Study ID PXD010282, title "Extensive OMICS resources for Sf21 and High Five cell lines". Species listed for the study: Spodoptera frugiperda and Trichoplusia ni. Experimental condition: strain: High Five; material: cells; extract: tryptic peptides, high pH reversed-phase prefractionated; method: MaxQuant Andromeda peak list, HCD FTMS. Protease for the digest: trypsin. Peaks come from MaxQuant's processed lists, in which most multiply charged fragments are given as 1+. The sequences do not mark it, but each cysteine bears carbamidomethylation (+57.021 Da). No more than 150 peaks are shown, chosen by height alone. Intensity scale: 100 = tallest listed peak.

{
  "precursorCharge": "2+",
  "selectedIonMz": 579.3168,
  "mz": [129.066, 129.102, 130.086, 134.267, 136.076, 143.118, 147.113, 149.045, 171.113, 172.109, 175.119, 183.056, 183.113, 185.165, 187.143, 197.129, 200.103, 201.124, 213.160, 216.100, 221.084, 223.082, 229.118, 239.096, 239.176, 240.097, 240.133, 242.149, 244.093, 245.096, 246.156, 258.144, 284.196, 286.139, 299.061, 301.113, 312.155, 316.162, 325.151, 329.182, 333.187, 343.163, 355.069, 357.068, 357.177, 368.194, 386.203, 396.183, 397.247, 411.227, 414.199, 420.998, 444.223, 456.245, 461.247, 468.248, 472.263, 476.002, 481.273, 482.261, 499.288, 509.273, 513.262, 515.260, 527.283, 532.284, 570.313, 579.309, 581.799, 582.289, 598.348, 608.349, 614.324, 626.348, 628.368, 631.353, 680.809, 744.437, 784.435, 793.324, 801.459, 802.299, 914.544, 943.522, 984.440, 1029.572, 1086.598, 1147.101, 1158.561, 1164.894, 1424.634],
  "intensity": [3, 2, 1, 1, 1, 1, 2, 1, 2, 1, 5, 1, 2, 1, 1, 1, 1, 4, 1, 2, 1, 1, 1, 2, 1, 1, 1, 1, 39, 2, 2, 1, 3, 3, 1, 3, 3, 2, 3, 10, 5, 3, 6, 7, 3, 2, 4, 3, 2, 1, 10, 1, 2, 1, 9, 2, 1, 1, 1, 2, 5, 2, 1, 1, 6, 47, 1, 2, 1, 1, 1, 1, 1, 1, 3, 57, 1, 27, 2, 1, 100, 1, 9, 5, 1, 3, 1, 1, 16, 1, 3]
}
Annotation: 175.119 [y1 +R] | 246.156 [y2 +A] | 333.187 [y3 +S] | 461.247 [y4 +Q] | 532.284 [y5 +A] | 631.353 [y6 +V] | 744.437 [y7 +L] | 801.459 [y8 +G] | 914.544 [y9 +L] | 1029.572 [y10 +D] | 1086.598 [y11 +G] | 129.066 [b2 +AG] | 244.093 [b3 +D] | 357.177 [b4 +L] | 414.199 [b5 +G] | 527.283 [b6 +L] | 626.348 [b7 +V] | 316.162 [y3-NH3] | 444.223 [y4-NH3] | 515.260 [y5-NH3] | 614.324 [y6-NH3] | 784.435 [y8-NH3] | 509.273 [b6-H2O] | 216.100 [a3] | 329.182 [a4] | 386.203 [a5] | 499.288 [a6] | 570.313 [precursor-H2O++] | 143.118 [internal LG-CO] | 171.113 [internal LG] | 172.109 [internal AQ-CO] | 185.165 [internal LV-CO] | 200.103 [internal AQ] | 201.124 [internal DL-CO] | 213.160 [internal LV] | 229.118 [internal DL] | 284.196 [internal LGL] | 286.139 [internal GDL] | 343.163 [internal GDLG] | 245.096 [b3 isotope]
Likeliest peptide: AGDLGLVAQSAR, confident, 99%
Modifications: none | Chemical formula: C48H84N16O17 | Error: -0.9 ppm | Matched intensity: 81% | Bond coverage: 11 of 11 | Protein: DNA ligase (LOC113494405, A0A7E5VJR0) | Species: Trichoplusia ni | Order taken from the database: none